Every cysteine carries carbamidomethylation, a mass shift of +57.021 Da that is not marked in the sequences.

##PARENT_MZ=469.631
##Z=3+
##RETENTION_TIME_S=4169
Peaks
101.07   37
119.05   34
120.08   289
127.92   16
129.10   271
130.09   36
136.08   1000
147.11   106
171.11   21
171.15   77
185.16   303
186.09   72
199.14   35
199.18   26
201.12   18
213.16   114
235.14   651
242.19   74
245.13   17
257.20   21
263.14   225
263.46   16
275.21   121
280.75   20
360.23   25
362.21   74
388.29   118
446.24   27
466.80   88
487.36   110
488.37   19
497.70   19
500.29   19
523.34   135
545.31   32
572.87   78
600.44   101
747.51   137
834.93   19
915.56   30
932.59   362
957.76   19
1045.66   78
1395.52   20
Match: YVVLGQFLVLKK, probability 99%
PTMs: none; Elemental formula: C70H115N15O15; Monoisotopic mass: 1405.8697 Da; Intensity explained: 93%; Backbone bonds with an ion: 9 of 11; Protein match: Barrier-to-autointegration factor (BANF1, O75531); Organism: Homo sapiens; Order not shown by the fragments: Y1-V2, G5-Q6
Matched peaks:
m/z 101.07: imm(Q)
m/z 120.08: imm(F)
m/z 129.10: y1-H2O
m/z 130.09: y1-NH3
m/z 136.08: imm(Y)
m/z 147.11: y1
m/z 171.11: LG internal
m/z 171.15: VV-CO internal
m/z 185.16: VL-CO internal
m/z 186.09: GQ internal
m/z 199.14: VV internal
m/z 213.16: VL internal
m/z 235.14: a2
m/z 242.19: LK internal
m/z 245.13: b2-H2O
m/z 257.20: y2-H2O
m/z 263.14: b2
m/z 275.21: y2
m/z 360.23: FLV internal
m/z 362.21: b3
m/z 388.29: y3
m/z 446.24: LGQF internal
m/z 466.80: y8 2+
m/z 487.36: y4
m/z 523.34: y9 2+
m/z 572.87: y10 2+
m/z 600.44: y5
m/z 747.51: y6
m/z 915.56: y8-NH3
m/z 932.59: y8

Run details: The sample under study is from Homo sapiens. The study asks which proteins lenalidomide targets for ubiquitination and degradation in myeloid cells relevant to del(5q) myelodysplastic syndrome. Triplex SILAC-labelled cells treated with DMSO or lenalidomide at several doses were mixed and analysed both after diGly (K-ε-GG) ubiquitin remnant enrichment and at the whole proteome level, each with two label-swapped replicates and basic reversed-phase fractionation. The sample: extract: diGly (K-epsilon-GG) ubiquitin remnant enrichment; method: triplex SILAC (light/medium/heavy), basic reversed-phase fractionation, Q Exactive; silac mix: light DMSO, medium lenalidomide 1 uM, heavy lenalidomide 10 uM; fraction: 5. Ions fragmented via HCD.